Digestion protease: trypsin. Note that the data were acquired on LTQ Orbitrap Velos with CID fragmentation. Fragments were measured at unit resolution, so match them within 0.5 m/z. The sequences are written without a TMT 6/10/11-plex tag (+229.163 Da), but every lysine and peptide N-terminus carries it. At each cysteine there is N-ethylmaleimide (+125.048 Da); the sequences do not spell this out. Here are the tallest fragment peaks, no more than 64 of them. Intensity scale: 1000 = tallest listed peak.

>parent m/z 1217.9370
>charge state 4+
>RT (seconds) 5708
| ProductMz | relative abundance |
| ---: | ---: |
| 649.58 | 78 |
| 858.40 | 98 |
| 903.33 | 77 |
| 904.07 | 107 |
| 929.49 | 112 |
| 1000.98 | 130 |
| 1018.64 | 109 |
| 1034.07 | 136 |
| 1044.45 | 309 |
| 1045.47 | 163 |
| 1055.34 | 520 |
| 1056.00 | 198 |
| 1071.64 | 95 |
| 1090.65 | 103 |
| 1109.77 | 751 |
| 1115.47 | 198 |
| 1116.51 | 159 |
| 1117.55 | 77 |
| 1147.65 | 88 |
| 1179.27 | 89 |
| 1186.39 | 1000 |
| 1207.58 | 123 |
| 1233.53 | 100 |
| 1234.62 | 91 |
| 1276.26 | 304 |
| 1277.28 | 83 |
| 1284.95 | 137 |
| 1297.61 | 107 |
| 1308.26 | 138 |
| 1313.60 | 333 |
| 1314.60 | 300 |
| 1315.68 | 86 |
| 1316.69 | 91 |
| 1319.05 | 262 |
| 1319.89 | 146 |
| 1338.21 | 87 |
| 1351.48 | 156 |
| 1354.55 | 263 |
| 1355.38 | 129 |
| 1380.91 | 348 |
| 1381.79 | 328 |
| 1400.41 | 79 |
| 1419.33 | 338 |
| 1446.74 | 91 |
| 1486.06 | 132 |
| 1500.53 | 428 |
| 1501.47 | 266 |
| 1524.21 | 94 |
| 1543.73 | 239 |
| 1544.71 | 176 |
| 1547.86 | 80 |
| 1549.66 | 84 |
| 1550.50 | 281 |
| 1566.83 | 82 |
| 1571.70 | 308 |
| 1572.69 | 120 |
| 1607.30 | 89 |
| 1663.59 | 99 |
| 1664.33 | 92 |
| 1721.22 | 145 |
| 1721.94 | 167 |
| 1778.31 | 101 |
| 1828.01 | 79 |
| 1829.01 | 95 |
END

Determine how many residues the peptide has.
Length: 38 residues.

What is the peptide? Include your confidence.
AISNNEADAVTLDGGLVYEAGLKPNNLKPVVAEFHGTK [firm]

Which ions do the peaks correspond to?
- b6, 858.40
- y19+++, 903.33
- b7, 929.49
- y7, 1018.64
- b8, 1044.45
- b8 iso1, 1045.47
- y15++, 1055.34
- y23+++, 1071.64
- y25+++, 1109.77
- b9, 1115.47
- b9 iso1, 1116.51
- y26+++, 1147.65
- b11-H2O, 1297.61
- b32+++ or y31-H2O+++, 1308.26
- y10, 1313.60
- y10 iso1, 1314.60
- y19++, 1354.55
- b23++ or y33+++, 1380.91
- b34+++, 1400.41
- y20++, 1419.33
- y36+++ or b25++, 1486.06
- y21++, 1500.53
- b13, 1543.73
- b13 iso1, 1544.71
- y22++, 1549.66
- y25++, 1663.59
- y26++, 1721.22
- b28++, 1778.31
- y28++, 1828.01

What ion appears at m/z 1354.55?
The ion observed at m/z 1354.55 is y19++. It represents the last 19 residues (AGLKPNNLKPVVAEFHGTK), charge 2+.

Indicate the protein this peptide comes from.
Serotransferrin (TF, Q29443, Bos taurus), residues 69 to 106.